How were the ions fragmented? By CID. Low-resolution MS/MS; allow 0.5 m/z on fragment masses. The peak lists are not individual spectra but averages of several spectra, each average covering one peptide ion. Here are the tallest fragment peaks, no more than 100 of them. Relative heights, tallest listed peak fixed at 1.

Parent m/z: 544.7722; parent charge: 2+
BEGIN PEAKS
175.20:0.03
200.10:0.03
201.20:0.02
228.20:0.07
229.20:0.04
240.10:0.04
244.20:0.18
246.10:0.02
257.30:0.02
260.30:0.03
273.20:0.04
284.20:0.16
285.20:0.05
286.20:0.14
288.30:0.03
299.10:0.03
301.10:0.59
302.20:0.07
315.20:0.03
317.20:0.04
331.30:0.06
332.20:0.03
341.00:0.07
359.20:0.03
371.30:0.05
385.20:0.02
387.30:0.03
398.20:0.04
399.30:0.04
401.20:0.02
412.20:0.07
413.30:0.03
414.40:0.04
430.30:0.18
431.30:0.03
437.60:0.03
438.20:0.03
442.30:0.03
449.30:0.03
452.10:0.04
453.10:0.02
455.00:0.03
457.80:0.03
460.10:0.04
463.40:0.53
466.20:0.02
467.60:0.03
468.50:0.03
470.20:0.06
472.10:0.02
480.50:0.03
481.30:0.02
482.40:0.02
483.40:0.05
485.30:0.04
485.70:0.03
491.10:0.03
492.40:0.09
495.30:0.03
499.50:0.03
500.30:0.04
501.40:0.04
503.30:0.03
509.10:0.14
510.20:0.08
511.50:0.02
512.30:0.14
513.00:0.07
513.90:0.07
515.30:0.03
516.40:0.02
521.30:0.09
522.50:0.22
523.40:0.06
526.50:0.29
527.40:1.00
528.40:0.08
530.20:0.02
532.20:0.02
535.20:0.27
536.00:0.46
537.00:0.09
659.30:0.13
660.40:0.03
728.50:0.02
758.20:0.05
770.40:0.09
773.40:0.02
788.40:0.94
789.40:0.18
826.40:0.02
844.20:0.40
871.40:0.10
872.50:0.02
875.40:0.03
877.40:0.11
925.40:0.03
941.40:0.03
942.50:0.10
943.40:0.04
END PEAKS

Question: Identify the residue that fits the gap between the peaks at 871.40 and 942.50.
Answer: The step is 71.10; alanine (A) has residue mass 71.04 and matches it.

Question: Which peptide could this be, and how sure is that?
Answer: YHEDNVLAK (99%)

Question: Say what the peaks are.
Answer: 200.10 -> y2-H2O, 301.10 -> b2, 331.30 -> y3, 412.20 -> b3-H2O, 430.30 -> y4, 431.30 -> y4 isotope, 463.40 -> y8 2+, 536.00 -> prec-H2O 2+, 659.30 -> y6 or b5, 770.40 -> y7-H2O, 788.40 -> y7, 789.40 -> y7 isotope, 871.40 -> b7, 872.50 -> b7 isotope, 942.50 -> b8, 943.40 -> b8 isotope

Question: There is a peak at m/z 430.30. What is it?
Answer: m/z 430.30, ion y4, the last 4 residues (VLAK), charge 1+.